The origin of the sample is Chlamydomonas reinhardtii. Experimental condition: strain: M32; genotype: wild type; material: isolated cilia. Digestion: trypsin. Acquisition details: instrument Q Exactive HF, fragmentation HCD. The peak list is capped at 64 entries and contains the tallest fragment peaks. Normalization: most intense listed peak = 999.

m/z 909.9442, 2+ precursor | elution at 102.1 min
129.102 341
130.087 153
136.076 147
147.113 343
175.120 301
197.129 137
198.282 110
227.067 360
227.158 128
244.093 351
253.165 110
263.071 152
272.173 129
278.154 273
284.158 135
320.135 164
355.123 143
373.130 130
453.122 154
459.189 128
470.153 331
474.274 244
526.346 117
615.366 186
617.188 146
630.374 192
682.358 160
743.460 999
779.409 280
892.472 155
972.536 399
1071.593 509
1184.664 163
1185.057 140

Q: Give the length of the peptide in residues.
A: 15 residues long.

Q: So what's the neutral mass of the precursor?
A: Computed: 1817.874 Da. Method: (m/z − 1.00728) × 2.

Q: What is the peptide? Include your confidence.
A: EDQDM(+15.99)IVNDIRPVMK
Chance of being right: 99%

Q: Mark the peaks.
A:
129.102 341 y1-H2O
130.087 153 y1-NH3
136.076 147 none
147.113 343 y1
175.120 301 none
197.129 137 PV internal
198.282 110 none
227.067 360 b2-H2O
227.158 128 none
244.093 351 DQ internal
253.165 110 none
263.071 152 DM(+15.99) internal
272.173 129 none
278.154 273 y2
284.158 135 none
320.135 164 none
355.123 143 b3-H2O
373.130 130 b3
453.122 154 none
459.189 128 none
470.153 331 b4-H2O
474.274 244 y4
526.346 117 none
615.366 186 none
617.188 146 b5-H2O
630.374 192 y5
682.358 160 none
743.460 999 y6
779.409 280 none
892.472 155 none
972.536 399 y8
1071.593 509 y9
1184.664 163 y10
1185.057 140 none

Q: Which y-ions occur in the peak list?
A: y1, y2, y4, y5, y6, y8, y9 and y10.

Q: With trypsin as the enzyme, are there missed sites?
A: Zero missed sites.